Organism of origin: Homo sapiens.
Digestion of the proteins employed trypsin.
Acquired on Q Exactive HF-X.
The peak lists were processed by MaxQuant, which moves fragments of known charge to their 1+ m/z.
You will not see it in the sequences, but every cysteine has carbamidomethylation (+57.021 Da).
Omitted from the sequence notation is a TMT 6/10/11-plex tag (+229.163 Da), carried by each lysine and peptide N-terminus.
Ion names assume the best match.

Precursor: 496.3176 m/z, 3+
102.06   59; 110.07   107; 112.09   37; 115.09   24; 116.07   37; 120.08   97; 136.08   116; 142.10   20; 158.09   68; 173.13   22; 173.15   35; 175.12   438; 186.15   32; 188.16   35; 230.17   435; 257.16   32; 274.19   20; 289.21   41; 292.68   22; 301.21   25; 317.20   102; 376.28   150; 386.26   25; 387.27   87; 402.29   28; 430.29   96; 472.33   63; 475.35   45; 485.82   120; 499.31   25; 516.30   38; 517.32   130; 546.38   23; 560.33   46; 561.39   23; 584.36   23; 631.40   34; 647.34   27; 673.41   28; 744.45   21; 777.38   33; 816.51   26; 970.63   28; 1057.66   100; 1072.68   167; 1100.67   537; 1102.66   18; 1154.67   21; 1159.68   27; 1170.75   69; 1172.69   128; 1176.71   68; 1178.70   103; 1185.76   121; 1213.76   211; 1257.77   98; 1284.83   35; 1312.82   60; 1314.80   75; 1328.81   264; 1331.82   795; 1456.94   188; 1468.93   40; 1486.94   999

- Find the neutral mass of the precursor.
  Mass (neutral) 1485.931 Da, computed as (m/z − 1.00728) × 3.

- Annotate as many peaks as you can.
  * 102.06 = E immonium
* 112.09 = R-17 immonium
* 158.09 = y1-17
* 175.12 = y1
* 230.17 = cleaved tag
* 257.16 = y2-17
* 274.19 = y2
* 289.21 = a1
* 317.20 = b1
* 387.27 = y3
* 402.29 = a2
* 430.29 = b2
* 485.82 = y6^2+
* 499.31 = b3-18
* 517.32 = b3
* 584.36 = internal-PKE
* 970.63 = y6
* 1057.66 = y7
* 1072.68 = a6
* 1100.67 = b6
* 1170.75 = y8
* 1185.76 = a7
* 1213.76 = b7
* 1284.83 = a8
* 1312.82 = b8
* 1486.94 = precursor

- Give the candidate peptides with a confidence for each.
  1) SLSPKELVR	near certain, 99%

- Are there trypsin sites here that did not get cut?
  Missed cleavage count: 1; located after K5.

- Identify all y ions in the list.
  y1, y2, y3, y6, y7 and y8.